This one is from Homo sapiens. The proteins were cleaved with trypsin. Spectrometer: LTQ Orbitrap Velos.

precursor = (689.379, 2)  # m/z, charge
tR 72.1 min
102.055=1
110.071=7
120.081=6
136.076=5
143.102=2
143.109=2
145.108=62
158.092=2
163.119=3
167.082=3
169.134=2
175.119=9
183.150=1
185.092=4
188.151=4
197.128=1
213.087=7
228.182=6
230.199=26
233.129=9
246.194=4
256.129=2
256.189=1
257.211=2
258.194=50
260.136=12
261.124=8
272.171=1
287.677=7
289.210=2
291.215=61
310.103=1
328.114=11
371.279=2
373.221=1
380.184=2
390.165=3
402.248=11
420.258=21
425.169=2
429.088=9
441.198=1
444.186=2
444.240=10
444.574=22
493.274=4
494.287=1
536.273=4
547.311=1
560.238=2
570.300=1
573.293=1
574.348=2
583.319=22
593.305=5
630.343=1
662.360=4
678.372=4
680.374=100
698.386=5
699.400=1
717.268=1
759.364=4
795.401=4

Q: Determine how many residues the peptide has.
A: 9 amino acid residues.

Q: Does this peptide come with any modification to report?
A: Yes, list an iTRAQ 4-plex tag on the N-terminus and an iTRAQ 4-plex tag on K9.

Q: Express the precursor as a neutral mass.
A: Result 1376.743 Da; calc: (m/z − 1.00728) × 2.

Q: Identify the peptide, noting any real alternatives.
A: [iTRAQ4plex]-LLPDDPYEK[iTRAQ4plex], almost certain, 99%

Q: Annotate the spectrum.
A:
291.22 → y1 +K[iTRAQ4plex]
420.26 → y2 +E
583.32 → y3 +Y
680.37 → y4 +P
795.40 → y5 +D
258.19 → b1 +[iTRAQ4plex]-L
371.28 → b2 +L
698.39 → b5 +PDD
402.25 → y2-H2O
662.36 → y4-H2O
230.20 → a1
185.09 → internal PD-CO
213.09 → internal PD
233.13 → internal PY-CO
261.12 → internal PY
328.11 → internal PDD
390.17 → internal PYE
425.17 → internal PDDP
441.20 → internal LPDD
717.27 → internal PDDPYE
102.06 → immonium E
136.08 → immonium Y
145.11 → tag ion
699.40 → b5 iso1

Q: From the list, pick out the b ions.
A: b1, b2 and b5.